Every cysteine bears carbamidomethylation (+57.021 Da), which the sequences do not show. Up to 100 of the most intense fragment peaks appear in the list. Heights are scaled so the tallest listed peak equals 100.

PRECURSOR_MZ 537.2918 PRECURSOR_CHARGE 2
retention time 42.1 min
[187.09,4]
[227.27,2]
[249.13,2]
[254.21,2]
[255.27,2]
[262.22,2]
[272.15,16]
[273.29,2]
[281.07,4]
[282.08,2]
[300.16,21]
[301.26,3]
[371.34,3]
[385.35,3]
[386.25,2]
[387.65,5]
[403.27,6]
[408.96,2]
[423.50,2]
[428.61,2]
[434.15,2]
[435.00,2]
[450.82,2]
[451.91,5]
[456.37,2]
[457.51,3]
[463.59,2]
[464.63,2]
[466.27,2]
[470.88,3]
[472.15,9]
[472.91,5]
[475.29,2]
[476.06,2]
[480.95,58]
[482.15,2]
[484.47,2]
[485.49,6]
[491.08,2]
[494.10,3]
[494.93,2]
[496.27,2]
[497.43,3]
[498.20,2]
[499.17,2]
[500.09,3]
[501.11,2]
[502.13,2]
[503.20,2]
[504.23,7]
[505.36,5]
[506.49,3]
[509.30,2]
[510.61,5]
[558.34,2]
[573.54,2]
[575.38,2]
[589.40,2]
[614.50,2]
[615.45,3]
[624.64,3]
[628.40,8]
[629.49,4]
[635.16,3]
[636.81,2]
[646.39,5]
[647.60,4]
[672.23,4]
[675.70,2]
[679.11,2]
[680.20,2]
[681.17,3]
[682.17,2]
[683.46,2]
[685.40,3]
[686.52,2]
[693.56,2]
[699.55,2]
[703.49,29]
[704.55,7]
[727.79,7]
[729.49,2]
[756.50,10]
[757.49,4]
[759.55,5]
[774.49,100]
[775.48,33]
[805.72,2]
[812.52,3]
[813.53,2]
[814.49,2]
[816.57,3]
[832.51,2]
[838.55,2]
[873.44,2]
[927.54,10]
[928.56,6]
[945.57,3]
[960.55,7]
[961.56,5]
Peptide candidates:
1. IWAGDRLDK | almost certain
PTMs: none
Chemical formula: C48H76N14O14
Precursor mass error: +2.3 ppm
Matched intensity: 60%
Bonds covered: 6 of 8
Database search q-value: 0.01
Taxon: Mesomycoplasma hyopneumoniae
Assigned peaks: 262.22 (y2+), 272.15 (a2+), 300.16 (b2+), 371.34 (b3+), 480.95 (y8++), 628.40 (y5-H2O+), 629.49 (y5-H2O+ M+1), 646.39 (y5+), 685.40 (y6-H2O+), 703.49 (y6+), 704.55 (y6+ M+1), 756.50 (y7-H2O+), 774.49 (y7+), 775.48 (y7+ M+1), 812.52 (b7+), 813.53 (b7+ M+1), 927.54 (b8+), 928.56 (b8+ M+1), 960.55 (y8+), 961.56 (y8+ M+1)

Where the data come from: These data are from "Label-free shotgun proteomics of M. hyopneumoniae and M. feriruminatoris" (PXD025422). The study covers Mesomycoplasma hyopneumoniae 232 and Mycoplasma feriruminatoris. Enzyme: trypsin. For these measurements the instrument was LTQ Orbitrap Velos and fragmentation was done by CID. Fragment masses are of low resolution, good to about 0.5 m/z.